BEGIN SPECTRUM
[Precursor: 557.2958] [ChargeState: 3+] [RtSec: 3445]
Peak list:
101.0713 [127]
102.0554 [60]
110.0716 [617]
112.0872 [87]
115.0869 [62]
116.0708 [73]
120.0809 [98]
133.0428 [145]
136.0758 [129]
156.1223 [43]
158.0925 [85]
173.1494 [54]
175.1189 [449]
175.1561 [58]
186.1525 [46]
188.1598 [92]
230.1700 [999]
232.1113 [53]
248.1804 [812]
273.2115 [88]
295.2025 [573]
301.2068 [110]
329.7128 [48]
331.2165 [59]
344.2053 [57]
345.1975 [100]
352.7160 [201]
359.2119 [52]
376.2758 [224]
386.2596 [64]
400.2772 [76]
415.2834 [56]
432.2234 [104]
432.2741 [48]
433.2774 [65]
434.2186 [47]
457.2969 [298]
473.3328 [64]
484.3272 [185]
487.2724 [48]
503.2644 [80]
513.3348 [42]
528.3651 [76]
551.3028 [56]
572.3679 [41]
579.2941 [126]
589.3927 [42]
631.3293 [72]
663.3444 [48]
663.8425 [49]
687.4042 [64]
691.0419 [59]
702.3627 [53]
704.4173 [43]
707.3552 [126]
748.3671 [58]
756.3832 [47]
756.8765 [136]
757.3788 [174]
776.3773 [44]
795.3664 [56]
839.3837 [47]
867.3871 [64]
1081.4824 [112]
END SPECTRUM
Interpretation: [TMT6plex]-DSFQC[Carbamidomethyl]VN[Deamidated]GK[TMT6plex]R
Confidence in the match: near certain
Modifications: a TMT 6/10/11-plex tag on the N-terminus, carbamidomethylation on C5, deamidation on N7 and a TMT 6/10/11-plex tag on K9
Molecular formula: C65[13C]8H118N18[15N]2O22S
Calculated mass: 1668.8659 Da
Precursor error: -0.2 ppm
Intensity explained: 45%
Protein match: Complement factor I (CFI, A0A3Q1MIF4)
Order not fixed by the main ion series: G8-K9
Identified fragments: immonium Q 101.0713, immonium R-NH3 112.0872, immonium F 120.0809, immonium C(cam) 133.0428, y1-NH3 158.0925, y1 175.1189, intact tag 230.1700, y3++ 295.2025, y4-NH3++ 344.2053, b1 345.1975, y4++ 352.7160, b2 432.2234, y3-NH3 572.3679, b3 579.2941, y3 589.3927, y9++ 663.3444, y9++ isotope 663.8425, y4-NH3 687.4042, y4 704.4173, b4 707.3552, b5 867.3871, b7 1081.4824

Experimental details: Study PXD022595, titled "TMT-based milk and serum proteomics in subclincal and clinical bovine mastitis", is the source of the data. The origin of the sample is Bos taurus. The sample: material: serum. enzyme=trypsin. The measurements were made on Q Exactive.